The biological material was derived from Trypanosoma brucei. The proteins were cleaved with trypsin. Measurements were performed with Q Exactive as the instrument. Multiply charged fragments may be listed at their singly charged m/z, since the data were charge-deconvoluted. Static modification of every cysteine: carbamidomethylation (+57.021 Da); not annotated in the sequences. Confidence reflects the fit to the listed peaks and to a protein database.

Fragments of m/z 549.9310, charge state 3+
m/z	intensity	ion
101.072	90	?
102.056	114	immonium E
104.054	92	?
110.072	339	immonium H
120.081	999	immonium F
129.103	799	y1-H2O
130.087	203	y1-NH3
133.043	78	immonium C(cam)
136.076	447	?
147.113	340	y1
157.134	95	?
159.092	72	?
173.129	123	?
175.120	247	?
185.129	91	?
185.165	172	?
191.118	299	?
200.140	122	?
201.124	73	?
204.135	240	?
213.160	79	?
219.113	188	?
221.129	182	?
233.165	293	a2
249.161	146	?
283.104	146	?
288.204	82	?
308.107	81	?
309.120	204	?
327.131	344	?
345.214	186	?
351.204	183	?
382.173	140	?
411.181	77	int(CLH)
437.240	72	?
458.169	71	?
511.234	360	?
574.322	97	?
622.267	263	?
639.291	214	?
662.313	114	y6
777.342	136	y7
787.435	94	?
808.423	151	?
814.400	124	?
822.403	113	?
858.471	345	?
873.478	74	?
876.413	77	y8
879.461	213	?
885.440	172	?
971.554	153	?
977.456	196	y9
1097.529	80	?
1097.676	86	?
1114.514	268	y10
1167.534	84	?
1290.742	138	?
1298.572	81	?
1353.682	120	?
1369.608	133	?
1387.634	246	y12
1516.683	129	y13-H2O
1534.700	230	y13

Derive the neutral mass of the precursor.
In daltons, 1646.771, from (m/z − 1.00728) × 3.

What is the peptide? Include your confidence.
{"LFCLHTVDANNSEK": "almost certain, 99%"}

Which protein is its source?
Nuclear pore protein (Tb10.6k15.3670, Q38AQ7), residues 491 to 504.